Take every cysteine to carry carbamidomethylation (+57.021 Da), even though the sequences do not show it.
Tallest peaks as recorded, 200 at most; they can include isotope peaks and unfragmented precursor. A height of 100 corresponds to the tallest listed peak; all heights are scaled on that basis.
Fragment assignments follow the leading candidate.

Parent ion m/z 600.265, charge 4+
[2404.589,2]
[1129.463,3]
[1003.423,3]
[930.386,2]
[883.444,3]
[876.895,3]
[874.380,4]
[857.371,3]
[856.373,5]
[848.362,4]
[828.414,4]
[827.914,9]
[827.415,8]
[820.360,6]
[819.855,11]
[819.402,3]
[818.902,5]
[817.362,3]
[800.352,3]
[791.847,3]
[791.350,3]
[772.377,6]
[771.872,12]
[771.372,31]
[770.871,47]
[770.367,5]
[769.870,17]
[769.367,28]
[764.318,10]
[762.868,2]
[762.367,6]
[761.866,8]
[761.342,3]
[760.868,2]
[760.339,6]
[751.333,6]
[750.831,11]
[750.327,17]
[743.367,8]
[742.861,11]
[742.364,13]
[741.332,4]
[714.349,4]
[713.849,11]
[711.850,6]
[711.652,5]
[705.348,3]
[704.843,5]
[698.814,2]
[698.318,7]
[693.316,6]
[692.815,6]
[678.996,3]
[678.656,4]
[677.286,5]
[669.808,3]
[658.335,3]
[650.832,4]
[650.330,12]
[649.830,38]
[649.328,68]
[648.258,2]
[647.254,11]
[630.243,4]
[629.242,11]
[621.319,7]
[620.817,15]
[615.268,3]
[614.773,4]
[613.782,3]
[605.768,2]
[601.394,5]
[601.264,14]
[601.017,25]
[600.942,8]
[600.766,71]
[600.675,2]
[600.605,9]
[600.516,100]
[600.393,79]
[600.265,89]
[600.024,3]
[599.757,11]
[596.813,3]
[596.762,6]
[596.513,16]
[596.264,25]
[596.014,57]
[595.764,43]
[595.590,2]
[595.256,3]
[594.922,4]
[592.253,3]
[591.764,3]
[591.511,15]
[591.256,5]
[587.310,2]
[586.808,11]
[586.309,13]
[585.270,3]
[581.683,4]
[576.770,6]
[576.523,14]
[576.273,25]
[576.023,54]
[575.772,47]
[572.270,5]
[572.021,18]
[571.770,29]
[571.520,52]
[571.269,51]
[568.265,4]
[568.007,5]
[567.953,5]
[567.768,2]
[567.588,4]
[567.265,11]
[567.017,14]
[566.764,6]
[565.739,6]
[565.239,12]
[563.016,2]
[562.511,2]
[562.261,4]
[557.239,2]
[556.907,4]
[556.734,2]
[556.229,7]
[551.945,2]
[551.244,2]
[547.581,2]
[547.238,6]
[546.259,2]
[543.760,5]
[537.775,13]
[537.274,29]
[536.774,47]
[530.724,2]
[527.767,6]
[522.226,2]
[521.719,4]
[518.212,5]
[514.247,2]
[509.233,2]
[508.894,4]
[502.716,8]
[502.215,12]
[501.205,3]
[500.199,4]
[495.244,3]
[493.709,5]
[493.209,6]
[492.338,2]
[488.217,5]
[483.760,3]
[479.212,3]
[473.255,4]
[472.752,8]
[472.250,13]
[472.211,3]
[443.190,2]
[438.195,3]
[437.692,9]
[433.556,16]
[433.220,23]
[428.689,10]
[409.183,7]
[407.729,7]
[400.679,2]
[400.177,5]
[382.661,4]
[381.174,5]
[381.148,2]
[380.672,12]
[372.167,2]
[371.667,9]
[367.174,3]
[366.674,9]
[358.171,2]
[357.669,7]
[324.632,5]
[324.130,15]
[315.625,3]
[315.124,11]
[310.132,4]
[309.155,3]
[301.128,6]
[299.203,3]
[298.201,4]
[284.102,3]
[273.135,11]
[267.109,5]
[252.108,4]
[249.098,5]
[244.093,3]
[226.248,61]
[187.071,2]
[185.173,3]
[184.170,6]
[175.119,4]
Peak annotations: y1 175.119 | internal GE 187.071 | internal GGE 244.093 | b2-H2O 249.098 | internal HN 252.108 | b2 267.109 | b5-H2O^2 315.124 | b5-H2O^2 isotope 315.625 | b5^2 324.130 | b5^2 isotope 324.632 | b6-H2O^2 371.667 | b6-H2O^2 isotope 372.167 | b6^2 380.672 | b3 381.148 | b6^2 isotope 381.174 | b7-H2O^2 400.177 | b7-H2O^2 isotope 400.679 | y7^2 407.729 | b7^2 409.183 | b8-H2O^2 428.689 | b8^2 437.692 | b8^2 isotope 438.195 | y8^2 472.250 | y8^2 isotope 472.752 | y8^2 2nd isotope 473.255 | b9-H2O^2 493.209 | b9-H2O^2 isotope 493.709 | b4-H2O 500.199 | b4-H2O isotope 501.205 | b9^2 502.215 | b9^2 isotope 502.716 | y13^3 508.894 | y13^3 isotope 509.233 | b4 518.212 | b10-H2O^2 521.719 | y9-H2O^2 527.767 | b10^2 530.724 | y9^2 536.774 | y9^2 isotope 537.274 | y9^2 2nd isotope 537.775 | b11-H3PO4^2 565.239 | b11-H3PO4^2 isotope 565.739 | y20^4 568.007 | prec-H3PO4^4 575.772 | prec-H3PO4^4 isotope 576.023 | prec-H3PO4^4 2nd isotope 576.273 | prec-H3PO4^4 3rd isotope 576.523 | y10^2 586.309 | y10^2 isotope 586.808 | y10^2 2nd isotope 587.310 | prec-H2O^4 595.764 | prec-NH3^4 596.014 | prec-NH3^4 isotope 596.264 | prec-NH3^4 2nd isotope 596.513 | prec-NH3^4 3rd isotope 596.762 | prec^4 600.265 | prec^4 isotope 600.516 | prec^4 2nd isotope 600.766 | prec^4 3rd isotope 601.017 | b12-H3PO4^2 614.773 | y11-H3PO4^2 620.817 | y11-H3PO4^2 isotope 621.319 | b5-H2O 629.242 | b5-H2O isotope 630.243 | b5 647.254 | b5 isotope 648.258 | y12-H3PO4^2 649.328 | y12-H3PO4^2 isotope 649.830 | y12-H3PO4^2 2nd isotope 650.330 | y12-H3PO4^2 3rd isotope 650.832 | y11^2 669.808 | y12^2 698.318 | y12^2 isotope 698.814 | y13-H3PO4^2 713.849 | y13-H3PO4^2 isotope 714.349 | y14-H3PO4^2 742.364 | y14-H3PO4^2 isotope 742.861 | y14-H3PO4^2 2nd isotope 743.367 | b6 760.339 | b6 isotope 761.342 | y15-H3PO4^2 770.871 | y15-H3PO4^2 isotope 771.372 | y15-H3PO4^2 2nd isotope 771.872 | y15-H3PO4^2 3rd isotope 772.377 | y14^2 791.350 | y14^2 isotope 791.847 | b7 817.362 | y15^2 819.855 | y15^2 isotope 820.360 | y16-H3PO4^2 827.415 | y16-H3PO4^2 isotope 827.914 | y16-H3PO4^2 2nd isotope 828.414 | b8-H2O 856.373 | b8-H2O isotope 857.371 | b8 874.380 | b9 1003.423 | b11-H3PO4 1129.463
Interpretation: EHNHELGGEGS(ph)VEETTPRPSR (prob. 0.99)
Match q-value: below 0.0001 | Order not shown by the fragments: T15-S20

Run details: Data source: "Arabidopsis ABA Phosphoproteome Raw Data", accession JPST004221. Organism of origin: Arabidopsis thaliana. Experimental condition: strain: Col-0; genotype: wild type; material: root; treatment: abscisic acid (ABA); dose: 50 µM; time: 0 min; extract: phosphopeptide enrichment (HAMMOC). Proteins were digested with trypsin. Spectra were recorded on Q Exactive using HCD fragmentation.